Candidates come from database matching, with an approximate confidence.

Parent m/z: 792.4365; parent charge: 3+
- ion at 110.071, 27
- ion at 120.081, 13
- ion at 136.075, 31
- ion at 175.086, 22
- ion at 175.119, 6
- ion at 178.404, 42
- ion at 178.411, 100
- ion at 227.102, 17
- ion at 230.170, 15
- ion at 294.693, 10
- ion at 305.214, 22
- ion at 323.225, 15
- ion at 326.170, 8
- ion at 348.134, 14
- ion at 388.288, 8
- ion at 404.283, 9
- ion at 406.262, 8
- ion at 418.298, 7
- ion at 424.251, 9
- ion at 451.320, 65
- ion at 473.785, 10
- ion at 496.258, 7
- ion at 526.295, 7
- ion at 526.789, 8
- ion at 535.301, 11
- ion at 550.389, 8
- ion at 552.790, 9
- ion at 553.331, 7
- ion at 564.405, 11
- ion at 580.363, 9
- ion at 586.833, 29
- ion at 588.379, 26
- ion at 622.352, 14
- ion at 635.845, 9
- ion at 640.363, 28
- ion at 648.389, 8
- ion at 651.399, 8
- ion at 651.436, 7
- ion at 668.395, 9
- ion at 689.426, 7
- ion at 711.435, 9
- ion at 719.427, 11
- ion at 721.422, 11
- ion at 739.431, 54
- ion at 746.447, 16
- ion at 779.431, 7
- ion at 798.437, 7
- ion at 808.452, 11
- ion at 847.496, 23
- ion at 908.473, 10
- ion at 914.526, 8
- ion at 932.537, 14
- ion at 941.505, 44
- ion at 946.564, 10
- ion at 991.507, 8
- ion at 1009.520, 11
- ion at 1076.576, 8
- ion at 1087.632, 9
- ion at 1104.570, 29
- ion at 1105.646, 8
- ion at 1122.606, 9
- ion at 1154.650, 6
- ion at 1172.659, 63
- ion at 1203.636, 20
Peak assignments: y1 +K[+304.2071] 451.320, y2 +H 588.379, y2^2 294.693, y3 +T 689.426, y4 +G 746.447, y5 +T 847.496, y5^2 424.251, y6 +V 946.564, y6^2 473.785, y8 +PE 1172.659, y8^2 586.833, b1 +[+304.2071]-T 406.262, b2 +F 553.331, b3 +S 640.363, b4 +V 739.431, b5 +W[+15.9949] 941.505, b6 +Y 1104.570, b7 +V 1203.636, y8-18 1154.650, b3-18 622.352, b4-18 721.422, a4 711.435, a6 1076.576, internal-PE 227.102, internal-VPE 326.170, imm. H 110.071, imm. F 120.081, imm. Y 136.075, tag ion 305.214
Peptide: [+304.2071]-TFSVW[+15.9949]YVPEVTGTHK[+304.2071] [90%]
Elemental formula: C99[13C]14H169N21[15N]4O30 | Precursor error: +2.5 ppm | Explained intensity: 58% | Cleavages seen: 13 of 14 | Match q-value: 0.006 | From protein: Filamin-A (FLNA, P21333) | Protein positions: 341-355 | Neutral mass: 2374.288 Da | Residues whose order the peaks leave open: P8-E9

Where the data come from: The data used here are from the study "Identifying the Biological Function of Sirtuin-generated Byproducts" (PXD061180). The sample was prepared from Homo sapiens. Recorded for this sample: strain: HCT116; material: cell lysate; extract: soluble fraction after 48-58 °C heat gradient; multiplexed treatments: water control, O-acetyl-ADP-ribose, ADP-ribose, nicotinamide, NAD, AMP (1 mM each). The protease used was trypsin. Spectra were acquired by HCD fragmentation; the instrument was Orbitrap Fusion Lumos.